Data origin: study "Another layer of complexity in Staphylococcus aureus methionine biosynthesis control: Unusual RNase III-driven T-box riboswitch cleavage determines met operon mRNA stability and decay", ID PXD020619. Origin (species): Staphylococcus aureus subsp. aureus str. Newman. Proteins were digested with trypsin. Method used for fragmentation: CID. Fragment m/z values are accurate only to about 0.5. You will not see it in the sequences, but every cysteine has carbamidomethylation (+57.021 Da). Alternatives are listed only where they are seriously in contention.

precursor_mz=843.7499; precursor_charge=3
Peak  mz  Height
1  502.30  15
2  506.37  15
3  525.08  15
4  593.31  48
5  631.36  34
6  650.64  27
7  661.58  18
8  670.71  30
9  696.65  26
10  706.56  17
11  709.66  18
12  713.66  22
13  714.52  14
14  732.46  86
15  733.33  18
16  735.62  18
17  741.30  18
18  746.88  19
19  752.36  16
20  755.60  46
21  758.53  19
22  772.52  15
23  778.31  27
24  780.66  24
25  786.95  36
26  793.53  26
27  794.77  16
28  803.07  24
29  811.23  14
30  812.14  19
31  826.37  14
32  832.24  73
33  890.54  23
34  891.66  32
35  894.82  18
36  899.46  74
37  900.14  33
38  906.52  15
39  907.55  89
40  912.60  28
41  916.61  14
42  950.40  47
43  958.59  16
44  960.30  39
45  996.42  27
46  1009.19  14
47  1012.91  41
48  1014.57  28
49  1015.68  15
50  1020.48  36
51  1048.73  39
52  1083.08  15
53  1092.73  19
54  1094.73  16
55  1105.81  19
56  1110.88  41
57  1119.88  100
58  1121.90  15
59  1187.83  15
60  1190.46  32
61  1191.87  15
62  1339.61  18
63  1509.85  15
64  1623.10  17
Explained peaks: y4+ = 506.37, y5+ = 593.31, y6+ = 706.56, y7+ = 793.53, y8+ = 907.55, y9+ = 1020.48, y13++ = 709.66, y17++ = 899.46, y18++ = 950.40, y19++ = 1014.57, y21++ = 1119.88, b4+ = 502.30, b5+ = 631.36, b6+ = 732.46, b8+ = 958.59, b12+ = 1339.61, b12++ = 670.71, b14+ = 1509.85, b14++ = 755.60, b15++ = 812.14, b17++ = 912.60, b19++ = 1012.91, b12-H2O++ = 661.58, b15-H2O++ = 803.07, b18-H2O++ = 960.30, y8-NH3+ or y17-H2O++ = 890.54, b6+ isotope = 733.33
Best match: MCPIETPEGPNIGLINSLSPYAR (99%)
Mods: only the fixed ones
Elemental formula: C110H177N29O35S2
Calculated monoisotopic mass: 2528.2403 Da
Error: -4.9 ppm
Explained intensity: 54%
Backbone bonds with an ion: 13 of 22
Order not shown by the fragments: M1-C2, P3-I4, P7-E8, G9-P10, N11-I12, G13-L14, P20-R23